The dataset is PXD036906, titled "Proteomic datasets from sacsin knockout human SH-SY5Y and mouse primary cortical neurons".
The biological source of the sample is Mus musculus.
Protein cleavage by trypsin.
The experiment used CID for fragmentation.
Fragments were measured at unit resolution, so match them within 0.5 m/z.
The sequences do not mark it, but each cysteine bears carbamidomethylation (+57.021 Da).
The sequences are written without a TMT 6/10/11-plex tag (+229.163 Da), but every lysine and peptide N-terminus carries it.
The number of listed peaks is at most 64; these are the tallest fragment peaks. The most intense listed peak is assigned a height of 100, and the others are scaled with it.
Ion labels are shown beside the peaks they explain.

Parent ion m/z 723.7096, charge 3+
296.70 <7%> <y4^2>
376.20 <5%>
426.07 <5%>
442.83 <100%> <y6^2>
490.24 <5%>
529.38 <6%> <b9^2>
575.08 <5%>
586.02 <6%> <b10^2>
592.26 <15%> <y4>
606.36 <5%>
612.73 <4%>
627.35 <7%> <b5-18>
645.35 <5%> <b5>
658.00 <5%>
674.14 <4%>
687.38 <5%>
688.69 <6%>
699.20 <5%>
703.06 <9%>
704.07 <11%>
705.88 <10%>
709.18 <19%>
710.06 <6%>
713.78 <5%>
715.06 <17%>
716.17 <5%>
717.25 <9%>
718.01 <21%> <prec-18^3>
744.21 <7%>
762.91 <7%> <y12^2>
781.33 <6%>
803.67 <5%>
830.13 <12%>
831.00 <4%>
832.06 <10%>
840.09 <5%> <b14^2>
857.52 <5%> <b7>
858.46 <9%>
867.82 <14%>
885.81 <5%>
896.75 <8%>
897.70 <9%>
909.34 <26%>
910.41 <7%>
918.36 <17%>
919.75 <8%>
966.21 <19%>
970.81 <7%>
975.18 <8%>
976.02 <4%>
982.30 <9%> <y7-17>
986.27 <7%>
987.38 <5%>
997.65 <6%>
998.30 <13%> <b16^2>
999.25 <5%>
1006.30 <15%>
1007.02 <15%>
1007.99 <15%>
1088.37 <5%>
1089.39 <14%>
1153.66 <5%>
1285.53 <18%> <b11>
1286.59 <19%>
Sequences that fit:
* TGGISVLEALDYETCRR | 0.99
PTMs: only the fixed ones
Elemental formula: C89[13C]4H154N25[15N]O31S
Calculated monoisotopic mass: 2168.1099 Da
Matched intensity: 34%
Cleavages seen: 8 of 16
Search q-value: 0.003
From protein: Protocadherin Fat 3 (Fat3, Q8BNA6)
Residues: 3289-3305
Protein's organism: Mus musculus
Precursor neutral mass: 2168.107 Da
Residues the ladder does not order: T1-S5, V6-L7, E8-A9, Y12-E13, C15-R16